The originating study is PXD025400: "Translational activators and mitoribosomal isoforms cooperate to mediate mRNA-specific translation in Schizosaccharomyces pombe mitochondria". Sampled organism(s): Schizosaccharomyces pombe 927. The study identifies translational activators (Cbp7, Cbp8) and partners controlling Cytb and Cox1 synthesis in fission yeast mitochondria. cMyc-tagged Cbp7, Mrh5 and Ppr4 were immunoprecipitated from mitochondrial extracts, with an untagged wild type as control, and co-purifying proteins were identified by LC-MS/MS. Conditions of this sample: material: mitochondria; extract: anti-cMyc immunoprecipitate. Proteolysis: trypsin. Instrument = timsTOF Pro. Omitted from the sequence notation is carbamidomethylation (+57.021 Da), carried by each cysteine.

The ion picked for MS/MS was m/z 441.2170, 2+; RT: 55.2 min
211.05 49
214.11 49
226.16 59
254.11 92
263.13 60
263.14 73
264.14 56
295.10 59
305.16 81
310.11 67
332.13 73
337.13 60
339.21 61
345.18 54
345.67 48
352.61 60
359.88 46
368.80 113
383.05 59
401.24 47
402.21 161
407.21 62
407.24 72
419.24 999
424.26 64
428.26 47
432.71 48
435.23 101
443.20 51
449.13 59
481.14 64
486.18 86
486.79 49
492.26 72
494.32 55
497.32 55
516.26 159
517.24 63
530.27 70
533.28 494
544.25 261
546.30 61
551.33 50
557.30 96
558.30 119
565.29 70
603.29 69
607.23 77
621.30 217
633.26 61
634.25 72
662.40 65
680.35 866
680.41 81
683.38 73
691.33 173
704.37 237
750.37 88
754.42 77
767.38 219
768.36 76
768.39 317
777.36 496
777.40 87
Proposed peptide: NSFNPFR 99%
Calculated mass: 880.4192 Da
Precursor error: +0.3 ppm
Intensity explained: 38%
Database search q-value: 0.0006
Order taken from the database: P5-R7
Ions assigned: 305.16 y_2-NH3; 332.13 b_3-NH3; 402.21 y_3-NH3; 419.24 y_3; 516.26 y_4-NH3; 533.28 y_4; 680.35 y_5; 767.38 y_6